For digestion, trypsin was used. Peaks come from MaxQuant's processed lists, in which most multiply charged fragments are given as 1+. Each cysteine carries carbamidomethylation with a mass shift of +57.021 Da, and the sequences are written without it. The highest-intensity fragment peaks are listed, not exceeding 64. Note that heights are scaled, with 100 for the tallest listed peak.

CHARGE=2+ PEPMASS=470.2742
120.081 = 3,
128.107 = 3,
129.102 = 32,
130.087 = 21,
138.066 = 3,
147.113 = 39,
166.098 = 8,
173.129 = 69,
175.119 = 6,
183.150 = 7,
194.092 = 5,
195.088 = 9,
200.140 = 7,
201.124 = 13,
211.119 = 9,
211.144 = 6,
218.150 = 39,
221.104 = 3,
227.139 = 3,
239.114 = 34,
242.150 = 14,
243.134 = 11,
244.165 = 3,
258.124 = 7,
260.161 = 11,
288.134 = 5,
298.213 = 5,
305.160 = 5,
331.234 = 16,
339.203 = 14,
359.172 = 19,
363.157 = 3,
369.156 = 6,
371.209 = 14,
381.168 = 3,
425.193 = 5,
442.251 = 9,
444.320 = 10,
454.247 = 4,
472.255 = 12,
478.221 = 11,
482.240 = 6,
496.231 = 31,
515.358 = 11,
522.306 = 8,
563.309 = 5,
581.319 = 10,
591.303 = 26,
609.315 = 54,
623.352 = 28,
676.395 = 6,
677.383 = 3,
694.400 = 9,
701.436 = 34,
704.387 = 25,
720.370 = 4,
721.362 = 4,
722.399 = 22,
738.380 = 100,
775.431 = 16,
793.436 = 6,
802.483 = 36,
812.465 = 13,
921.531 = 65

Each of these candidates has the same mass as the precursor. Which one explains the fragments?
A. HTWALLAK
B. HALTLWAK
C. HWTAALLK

Answer: A
b and y ions matched: 14 for A, 5 for B and 7 for C.

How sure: 99%
Peak labels: 147.113 [y1], 218.150 [y2], 331.234 [y3], 444.320 [y4], 515.358 [y5], 701.436 [y6], 802.483 [y7], 239.114 [b2], 425.193 [b3], 496.231 [b4], 609.315 [b5], 305.160 [b5++], 722.399 [b6], 793.436 [b7], 129.102 [y1-H2O], 130.087 [y1-NH3], 200.140 [y2-H2O], 201.124 [y2-NH3], 221.104 [b2-H2O], 478.221 [b4-H2O], 591.303 [b5-H2O], 704.387 [b6-H2O], 775.431 [b7-H2O], 211.119 [a2], 581.319 [a5], 694.400 [a6], 258.124 [internal WA], 288.134 [internal TW], 298.213 [internal ALL], 359.172 [internal TWA], 371.209 [internal WAL], 472.255 [internal TWAL]